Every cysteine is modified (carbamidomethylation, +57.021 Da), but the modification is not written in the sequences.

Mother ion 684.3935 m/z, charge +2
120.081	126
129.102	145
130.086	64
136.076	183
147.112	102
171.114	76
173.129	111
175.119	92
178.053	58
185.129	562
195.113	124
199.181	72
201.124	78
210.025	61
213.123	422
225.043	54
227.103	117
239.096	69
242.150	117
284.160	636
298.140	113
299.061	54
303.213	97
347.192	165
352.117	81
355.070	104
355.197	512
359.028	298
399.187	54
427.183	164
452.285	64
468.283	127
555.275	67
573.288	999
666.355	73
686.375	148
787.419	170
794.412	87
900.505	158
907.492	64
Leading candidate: [+42.0106]-AVAALLTIPEAEK (almost certain, 99%)
Mods: acetylation on the N-terminus | Bonds covered: 9 of 12 | Taxon: Homo sapiens | Residues the ladder does not order: A1-V2, P9-E10, A11-E12
Assigned peaks: 147.112 = y1; 347.192 = y3; 573.288 = y5; 686.375 = y6; 787.419 = y7; 900.505 = y8; 213.123 = b2; 284.160 = b3; 355.197 = b4; 468.283 = b5; 129.102 = y1-H2O; 130.086 = y1-NH3; 555.275 = y5-H2O; 195.113 = b2-H2O; 185.129 = a2; 171.114 = internal-VA; 227.103 = internal-PE; 242.150 = internal-VAA; 298.140 = internal-PEA; 427.183 = internal-PEAE

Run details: Derived from Homo sapiens. Sample conditions: material: ejaculated spermatozoa. Proteins were subjected to digestion with trypsin. Precursor fragmentation: HCD.